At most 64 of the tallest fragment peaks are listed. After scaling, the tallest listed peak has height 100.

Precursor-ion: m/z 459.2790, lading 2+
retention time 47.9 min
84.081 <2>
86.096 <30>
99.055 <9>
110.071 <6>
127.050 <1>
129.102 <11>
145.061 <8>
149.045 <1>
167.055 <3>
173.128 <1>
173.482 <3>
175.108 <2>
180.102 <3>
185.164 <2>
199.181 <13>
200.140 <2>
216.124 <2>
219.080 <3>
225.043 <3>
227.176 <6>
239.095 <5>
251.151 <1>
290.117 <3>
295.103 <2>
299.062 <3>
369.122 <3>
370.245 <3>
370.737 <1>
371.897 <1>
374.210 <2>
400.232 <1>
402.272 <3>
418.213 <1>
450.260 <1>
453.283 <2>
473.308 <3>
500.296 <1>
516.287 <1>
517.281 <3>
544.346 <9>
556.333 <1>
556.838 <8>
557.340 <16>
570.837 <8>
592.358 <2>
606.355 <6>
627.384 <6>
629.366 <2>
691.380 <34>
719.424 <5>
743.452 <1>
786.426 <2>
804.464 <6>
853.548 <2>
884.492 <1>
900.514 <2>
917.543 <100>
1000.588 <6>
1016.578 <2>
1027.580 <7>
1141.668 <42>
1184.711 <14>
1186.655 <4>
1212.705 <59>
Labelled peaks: 917.543 = precursor; 691.380 = y7; 86.096 = immonium L/I; 199.181 = a2; 544.346 = y6; 227.176 = b2; 804.464 = y8; 627.384 = y7-CH4SO; 370.245 = internal AAKV; 473.308 = y5; 290.117 = internal M(+15.99)AA; 402.272 = y4; 84.081 = immonium K-NH3; 374.210 = b3; 175.108 = y2; 418.213 = internal M(+15.99)AAK; 743.452 = b7; 516.287 = b5
Proposed peptides:
- LLM(+15.99)AAKVGV (prob. 99%)
Chemical formula: C41H76N10O11S; Cleavages seen: 6 of 8; Order not fixed by the main ion series: K6-V7, G8-V9

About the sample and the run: The origin of the sample is Homo sapiens. Note that the peptides were measured with no protease digestion. The instrument used was Orbitrap Fusion.